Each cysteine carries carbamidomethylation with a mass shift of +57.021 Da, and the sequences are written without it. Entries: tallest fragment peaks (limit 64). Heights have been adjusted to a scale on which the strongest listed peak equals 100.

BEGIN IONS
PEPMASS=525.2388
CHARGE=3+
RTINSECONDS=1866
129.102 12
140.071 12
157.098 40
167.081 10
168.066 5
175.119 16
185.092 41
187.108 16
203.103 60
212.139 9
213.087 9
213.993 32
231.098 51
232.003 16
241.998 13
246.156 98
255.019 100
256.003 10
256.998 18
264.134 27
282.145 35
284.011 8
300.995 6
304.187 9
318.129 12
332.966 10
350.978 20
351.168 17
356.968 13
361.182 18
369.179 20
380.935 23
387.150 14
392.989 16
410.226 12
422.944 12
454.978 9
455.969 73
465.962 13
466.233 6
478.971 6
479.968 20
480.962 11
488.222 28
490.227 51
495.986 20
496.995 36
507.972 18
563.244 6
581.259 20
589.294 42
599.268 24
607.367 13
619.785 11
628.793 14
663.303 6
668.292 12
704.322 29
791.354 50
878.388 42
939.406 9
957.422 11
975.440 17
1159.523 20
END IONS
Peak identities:
175.119	y1 +R
246.156	y2 +A
361.182	y3 +D
490.227	y4 +E
589.294	y5 +V
704.322	y6 +D
791.354	y7 +S
878.388	y8 +S
975.440	y9 +P
488.222	y9²⁺
1159.523	y11 +PS
628.793	y12²⁺ +P
231.098	b2 +TE
318.129	b3 +S
599.268	b6 +PPS
957.422	y9-H2O
619.785	y12-H2O²⁺
663.303	y13-H2O²⁺
213.087	b2-H2O
581.259	b6-H2O
203.103	a2
157.098	int SP-CO
167.081	int SP-H2O
185.092	int SP
264.134	int SPP-H2O
282.145	int SPP
369.179	int SPPS
387.150	int PSSD
466.233	int PPSPS
Assignment: TESPPSPSSDVEDAR (confidence 0.99)
Error: +2.7 ppm | Intensity explained: 57% | Species: Homo sapiens | Measured neutral mass: 1572.695 Da

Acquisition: The sample originates from Homo sapiens. Digestion protease: trypsin. The technique used to fragment the peptides was HCD.